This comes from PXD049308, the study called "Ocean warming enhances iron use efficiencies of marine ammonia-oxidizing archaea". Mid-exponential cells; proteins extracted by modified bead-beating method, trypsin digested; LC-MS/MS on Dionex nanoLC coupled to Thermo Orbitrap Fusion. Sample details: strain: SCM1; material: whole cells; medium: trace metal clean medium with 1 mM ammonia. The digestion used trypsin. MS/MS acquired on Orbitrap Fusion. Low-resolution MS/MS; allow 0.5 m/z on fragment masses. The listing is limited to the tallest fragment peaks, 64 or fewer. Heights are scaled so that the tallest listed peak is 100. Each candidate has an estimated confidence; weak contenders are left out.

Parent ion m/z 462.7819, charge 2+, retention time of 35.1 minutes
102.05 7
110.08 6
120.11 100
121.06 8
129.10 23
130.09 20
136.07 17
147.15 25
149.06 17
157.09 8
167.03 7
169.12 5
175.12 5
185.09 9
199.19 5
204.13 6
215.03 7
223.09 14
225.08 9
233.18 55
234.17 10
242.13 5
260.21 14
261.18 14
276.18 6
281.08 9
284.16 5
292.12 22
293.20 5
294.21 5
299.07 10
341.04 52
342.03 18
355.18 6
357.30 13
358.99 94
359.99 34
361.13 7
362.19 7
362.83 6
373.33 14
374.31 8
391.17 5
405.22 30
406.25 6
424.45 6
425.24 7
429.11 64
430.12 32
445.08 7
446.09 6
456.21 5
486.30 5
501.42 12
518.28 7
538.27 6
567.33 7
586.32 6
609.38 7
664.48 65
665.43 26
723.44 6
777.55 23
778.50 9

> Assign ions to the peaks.
m/z 147.15: y1
m/z 260.21: y2
m/z 373.33: y3
m/z 501.42: y4
m/z 664.48: y5
m/z 777.55: y6
m/z 261.18: b2
m/z 665.43: b5
m/z 778.50: b6
m/z 129.10: y1-H2O
m/z 233.18: a2
m/z 136.07: imm(Y)

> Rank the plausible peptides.
FLYQLLK, secure

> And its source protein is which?
N-acetyltransferase domain-containing protein (Nmar_0133, A9A1R2), residues 8 to 14.

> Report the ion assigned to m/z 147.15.
The ion y1 gives the peak at m/z 147.15; it corresponds to the last residue (K), charge 1+.

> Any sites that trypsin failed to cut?
Missed cleavages: none.